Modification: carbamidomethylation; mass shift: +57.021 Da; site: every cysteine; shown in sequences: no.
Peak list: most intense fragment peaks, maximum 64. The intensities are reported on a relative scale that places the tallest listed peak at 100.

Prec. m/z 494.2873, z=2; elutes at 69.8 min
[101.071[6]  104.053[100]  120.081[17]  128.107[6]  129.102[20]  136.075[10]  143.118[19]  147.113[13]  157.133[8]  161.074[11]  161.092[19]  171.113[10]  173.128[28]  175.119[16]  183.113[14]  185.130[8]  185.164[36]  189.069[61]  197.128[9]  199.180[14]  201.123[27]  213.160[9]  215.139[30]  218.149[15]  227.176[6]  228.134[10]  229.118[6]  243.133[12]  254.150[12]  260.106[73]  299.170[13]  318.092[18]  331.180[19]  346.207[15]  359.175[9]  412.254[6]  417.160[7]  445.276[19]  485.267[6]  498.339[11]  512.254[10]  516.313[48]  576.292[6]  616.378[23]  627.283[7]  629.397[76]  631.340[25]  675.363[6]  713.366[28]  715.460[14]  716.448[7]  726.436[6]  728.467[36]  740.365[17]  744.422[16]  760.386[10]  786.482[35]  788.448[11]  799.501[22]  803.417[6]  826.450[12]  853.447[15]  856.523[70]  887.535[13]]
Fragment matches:
147.11: y(1) +K
218.15: y(2) +A
445.28: y(4) +NI
516.31: y(5) +A
629.40: y(6) +L
728.47: y(7) +V
799.50: y(8) +A
856.52: y(9) +G
189.07: b(2) +MG
260.11: b(3) +A
359.18: b(4) +V
129.10: y(1)-H2O
201.12: y(2)-NH3
161.07: a(2)
331.18: a(4)
143.12: int AV-CO
157.13: int LA-CO
171.11: int AV
185.13: int LA
228.13: int NI
299.17: int LAN
412.25: int LANI
104.05: immonium M
Match: MGAVLANIAK
Match probability: 99%
Chemical formula: C43H78N12O12S; Precursor mass error: +1.8 ppm; Intensity explained: 55%; Bonds covered: 8 of 9; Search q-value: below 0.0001; Precursor neutral mass: 986.560 Da
Likely also present: VISDDVILDHAER [z=3] - y(1) 175.12, b(2) 213.16, y(4) 512.25, y(5) 627.28, y(6) 740.37, y(7) 853.45

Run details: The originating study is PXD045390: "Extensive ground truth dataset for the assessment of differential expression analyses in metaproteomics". Protein cleavage by trypsin. MS instrument: Orbitrap Exploris 480 | fragmentation: HCD.